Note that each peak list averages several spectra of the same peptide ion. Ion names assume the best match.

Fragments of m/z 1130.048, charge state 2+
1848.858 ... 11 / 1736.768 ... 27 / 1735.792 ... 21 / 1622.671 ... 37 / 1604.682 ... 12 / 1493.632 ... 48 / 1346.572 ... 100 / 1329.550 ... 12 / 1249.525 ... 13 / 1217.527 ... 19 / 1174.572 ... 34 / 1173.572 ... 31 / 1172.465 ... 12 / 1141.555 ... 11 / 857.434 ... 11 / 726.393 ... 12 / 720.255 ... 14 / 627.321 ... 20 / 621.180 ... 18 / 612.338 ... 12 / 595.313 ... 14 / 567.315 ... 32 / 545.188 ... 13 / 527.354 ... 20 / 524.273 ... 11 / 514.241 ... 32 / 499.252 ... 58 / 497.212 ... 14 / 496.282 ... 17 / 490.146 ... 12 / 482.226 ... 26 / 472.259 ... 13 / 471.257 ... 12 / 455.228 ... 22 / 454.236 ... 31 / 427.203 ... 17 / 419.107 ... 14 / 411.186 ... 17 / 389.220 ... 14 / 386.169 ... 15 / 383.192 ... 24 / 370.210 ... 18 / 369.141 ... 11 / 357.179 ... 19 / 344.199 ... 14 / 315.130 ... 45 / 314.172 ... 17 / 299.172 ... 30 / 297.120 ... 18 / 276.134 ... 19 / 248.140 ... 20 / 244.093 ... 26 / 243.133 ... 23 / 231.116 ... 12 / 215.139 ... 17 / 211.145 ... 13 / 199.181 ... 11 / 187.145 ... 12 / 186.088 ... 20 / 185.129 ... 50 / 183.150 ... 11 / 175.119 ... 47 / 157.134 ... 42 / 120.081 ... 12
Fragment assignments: 499.25 (b(5)), 185.13 (b(2)), 175.12 (y(1)), 315.13 (internal-ENA), 157.13 (a(2)), 514.24 (y(4)), 299.17 (internal-NAL), 482.23 (b(5)-17), 627.32 (y(5)), 357.18 (internal-LEN), 297.12 (internal-ENA-18), 411.19 (b(4)-17), 314.17 (b(3)), 427.20 (y(3)), 497.21 (y(4)-17), 595.31 (b(6)-17), 726.39 (y(6)), 120.08 (imm(F)), 471.26 (a(5)), 612.34 (b(6))
Top hit: ALENALLEFPGC[Carbamidomethyl]AM[Oxidation]VISHDR, probability 0.70; alternatively ALENALLEFP[Oxidation]GC[Carbamidomethyl]AMVISHDR, probability 0.20
The site of the modification is ambiguous.
From protein: Energy-dependent translational throttle protein EttA (ettA, P0A9W3)
Protein's organism: Escherichia coli

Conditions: Origin (species): Escherichia coli. Which fragmentation method? HCD.